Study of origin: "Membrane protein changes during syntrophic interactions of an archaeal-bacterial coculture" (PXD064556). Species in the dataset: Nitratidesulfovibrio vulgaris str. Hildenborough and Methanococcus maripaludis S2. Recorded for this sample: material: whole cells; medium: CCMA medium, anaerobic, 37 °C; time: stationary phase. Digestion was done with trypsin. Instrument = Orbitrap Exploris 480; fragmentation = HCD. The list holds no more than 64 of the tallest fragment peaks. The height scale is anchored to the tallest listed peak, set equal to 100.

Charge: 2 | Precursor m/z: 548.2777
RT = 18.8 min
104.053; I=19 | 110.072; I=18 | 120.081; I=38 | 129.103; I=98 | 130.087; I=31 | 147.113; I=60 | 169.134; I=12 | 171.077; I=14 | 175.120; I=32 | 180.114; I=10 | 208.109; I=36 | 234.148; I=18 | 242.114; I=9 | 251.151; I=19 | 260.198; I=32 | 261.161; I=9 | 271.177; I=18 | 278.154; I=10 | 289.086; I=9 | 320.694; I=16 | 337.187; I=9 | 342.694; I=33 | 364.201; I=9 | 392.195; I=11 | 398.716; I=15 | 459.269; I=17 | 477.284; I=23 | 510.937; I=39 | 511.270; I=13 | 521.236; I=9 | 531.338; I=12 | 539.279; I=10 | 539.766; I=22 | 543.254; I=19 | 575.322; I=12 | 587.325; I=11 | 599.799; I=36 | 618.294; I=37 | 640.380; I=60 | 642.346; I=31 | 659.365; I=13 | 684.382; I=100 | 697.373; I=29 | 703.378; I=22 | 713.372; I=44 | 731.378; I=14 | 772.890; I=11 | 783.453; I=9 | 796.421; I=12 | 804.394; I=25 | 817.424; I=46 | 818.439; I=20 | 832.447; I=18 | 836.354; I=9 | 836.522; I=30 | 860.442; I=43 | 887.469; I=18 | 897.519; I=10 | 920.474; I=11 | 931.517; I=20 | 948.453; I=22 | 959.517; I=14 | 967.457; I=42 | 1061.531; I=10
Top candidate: KYNDWELK (0.50); KYNDWEIK (0.50)
The I/L forms fit the peaks equally well.
Identified fragments, assuming the first:
y1-H2O	129.10
y1	147.11
y7	967.46
y2	260.20
y1-NH3	130.09
y6	804.39
parent-NH3^2	539.77
y4	575.32
parent-H2O^2	539.28
b6	836.35
b4	521.24
Another precursor seems to contribute: RTAQGAGAFVPQAVGGR [z=3] - y1 175.12, y5 459.27, y6 587.33, y7 684.38, b8 713.37, y8 783.45, b9 860.44